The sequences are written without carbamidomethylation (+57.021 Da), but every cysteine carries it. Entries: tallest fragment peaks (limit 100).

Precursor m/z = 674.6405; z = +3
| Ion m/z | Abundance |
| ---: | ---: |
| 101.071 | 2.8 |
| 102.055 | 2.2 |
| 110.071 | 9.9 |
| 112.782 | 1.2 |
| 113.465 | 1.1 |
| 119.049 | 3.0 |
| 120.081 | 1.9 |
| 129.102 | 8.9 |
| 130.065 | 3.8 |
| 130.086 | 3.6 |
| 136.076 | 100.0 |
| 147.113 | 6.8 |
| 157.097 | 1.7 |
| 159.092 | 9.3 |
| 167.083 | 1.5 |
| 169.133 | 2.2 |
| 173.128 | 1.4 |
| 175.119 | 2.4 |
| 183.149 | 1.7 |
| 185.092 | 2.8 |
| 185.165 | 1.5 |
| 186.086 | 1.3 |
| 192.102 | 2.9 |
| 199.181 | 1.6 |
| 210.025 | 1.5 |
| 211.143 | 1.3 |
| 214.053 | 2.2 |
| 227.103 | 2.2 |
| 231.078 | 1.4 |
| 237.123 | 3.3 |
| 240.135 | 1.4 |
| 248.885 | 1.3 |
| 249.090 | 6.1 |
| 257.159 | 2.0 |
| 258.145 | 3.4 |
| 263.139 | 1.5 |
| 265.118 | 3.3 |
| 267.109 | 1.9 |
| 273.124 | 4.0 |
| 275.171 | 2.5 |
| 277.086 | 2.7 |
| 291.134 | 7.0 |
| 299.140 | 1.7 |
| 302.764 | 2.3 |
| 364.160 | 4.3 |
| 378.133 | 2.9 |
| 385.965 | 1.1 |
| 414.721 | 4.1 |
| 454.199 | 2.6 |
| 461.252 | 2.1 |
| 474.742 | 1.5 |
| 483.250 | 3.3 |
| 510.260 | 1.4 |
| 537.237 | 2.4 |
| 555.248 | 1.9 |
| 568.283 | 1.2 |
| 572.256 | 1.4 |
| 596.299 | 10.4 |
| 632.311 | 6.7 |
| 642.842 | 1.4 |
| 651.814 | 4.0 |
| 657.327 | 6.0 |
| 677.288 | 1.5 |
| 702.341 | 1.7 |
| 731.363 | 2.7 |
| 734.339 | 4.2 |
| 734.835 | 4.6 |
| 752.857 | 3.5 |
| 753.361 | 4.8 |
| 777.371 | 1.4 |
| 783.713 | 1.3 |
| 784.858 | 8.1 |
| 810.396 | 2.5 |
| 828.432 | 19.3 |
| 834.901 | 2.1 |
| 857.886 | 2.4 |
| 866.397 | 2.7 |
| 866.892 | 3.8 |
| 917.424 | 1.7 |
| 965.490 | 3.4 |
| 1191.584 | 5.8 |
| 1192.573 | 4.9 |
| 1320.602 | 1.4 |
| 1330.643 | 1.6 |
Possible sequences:
* [+27.9949]-VYYTM[+15.9949]EPEHPVGNWQK, probability 85%
Mods: formylation on the N-terminus and oxidation on M5 | Monoisotopic mass: 2020.8989 Da | Error: +0.4 ppm | Intensity explained: 80% | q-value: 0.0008 | Observed mass: 2020.900 Da
Ion assignments: 147.113 (y1); 275.171 (y2); 461.252 (y3); 632.311 (y5); 828.432 (y7); 414.721 (y7^2+); 965.490 (y8); 483.250 (y8^2+); 1191.584 (y10); 596.299 (y10^2+); 734.339 (y12^2+); 784.858 (y13^2+); 866.397 (y14^2+); 291.134 (b2); 454.199 (b3); 555.248 (b4); 129.102 (y1-18); 130.086 (y1-17); 257.159 (y2-18); 258.145 (y2-17); 474.742 (y8-17^2+); 651.814 (y11-18^2+); 702.341 (y12-64^2+); 752.857 (y13-64^2+); 857.886 (y14-17^2+); 273.124 (b2-18); 537.237 (b4-18); 263.139 (a2); 157.097 (internal VG); 227.103 (internal EP); 231.078 (internal TM[+15.9949]-18); 237.123 (internal YT-28); 249.090 (internal TM[+15.9949]); 265.118 (internal YT); 267.109 (internal EH); 277.086 (internal M[+15.9949]E); 364.160 (internal PEH); 378.133 (internal TM[+15.9949]E); 101.071 (immonium Q); 102.055 (immonium E); 110.071 (immonium H); 136.076 (immonium Y); 159.092 (immonium W); 734.835 (y12^2+ iso1); 753.361 (y13-64^2+ iso1); 866.892 (y14^2+ iso1)

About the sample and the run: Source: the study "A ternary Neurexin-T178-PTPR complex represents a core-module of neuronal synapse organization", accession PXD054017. Organisms in this study: Mus musculus and Rattus norvegicus. Proteins were proteolysed with trypsin.